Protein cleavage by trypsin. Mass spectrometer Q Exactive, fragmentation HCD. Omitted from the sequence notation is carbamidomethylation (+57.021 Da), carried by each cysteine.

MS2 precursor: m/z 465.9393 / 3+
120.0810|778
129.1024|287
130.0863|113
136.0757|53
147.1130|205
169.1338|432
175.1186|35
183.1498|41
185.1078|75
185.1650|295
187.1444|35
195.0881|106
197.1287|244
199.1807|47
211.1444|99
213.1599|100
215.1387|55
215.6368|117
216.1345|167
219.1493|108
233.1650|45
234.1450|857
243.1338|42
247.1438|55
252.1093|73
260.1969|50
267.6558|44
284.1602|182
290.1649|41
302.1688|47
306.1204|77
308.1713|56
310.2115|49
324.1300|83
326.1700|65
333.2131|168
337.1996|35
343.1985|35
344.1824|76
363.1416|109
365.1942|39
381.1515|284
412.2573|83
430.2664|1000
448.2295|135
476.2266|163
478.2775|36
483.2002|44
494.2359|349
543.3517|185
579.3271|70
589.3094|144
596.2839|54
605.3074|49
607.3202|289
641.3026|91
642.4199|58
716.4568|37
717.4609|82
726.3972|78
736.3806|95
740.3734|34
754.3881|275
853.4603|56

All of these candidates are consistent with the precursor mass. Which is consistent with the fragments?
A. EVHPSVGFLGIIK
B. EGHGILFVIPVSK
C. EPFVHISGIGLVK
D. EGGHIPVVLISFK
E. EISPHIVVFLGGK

Answer: B

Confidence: firm, 99%
Peak identities:
120.0810,Imm-F
129.1024,y_1-H2O
130.0863,y_1-NH3
147.1130,y_1
169.1338,internal-PV-CO
183.1498,internal-IP-CO
185.1650,internal-VI-CO
195.0881,internal-GH
197.1287,internal-PV
211.1444,internal-IP
213.1599,internal-VI
215.6368,y_4++
216.1345,y_2-H2O
219.1493,internal-FV-CO
234.1450,y_2
247.1438,internal-FV
252.1093,internal-GHG
284.1602,internal-PVS
306.1204,b_3-H2O
308.1713,internal-HGI
310.2115,internal-VIP
324.1300,b_3
333.2131,y_3
363.1416,b_4-H2O
365.1942,internal-GHGI
381.1515,b_4
412.2573,y_4-H2O
430.2664,y_4
476.2266,b_5-H2O
494.2359,b_5
543.3517,y_5
579.3271,a_6
589.3094,b_6-H2O
607.3202,b_6
642.4199,y_6
726.3972,a_7
736.3806,b_7-H2O
754.3881,b_7
853.4603,b_8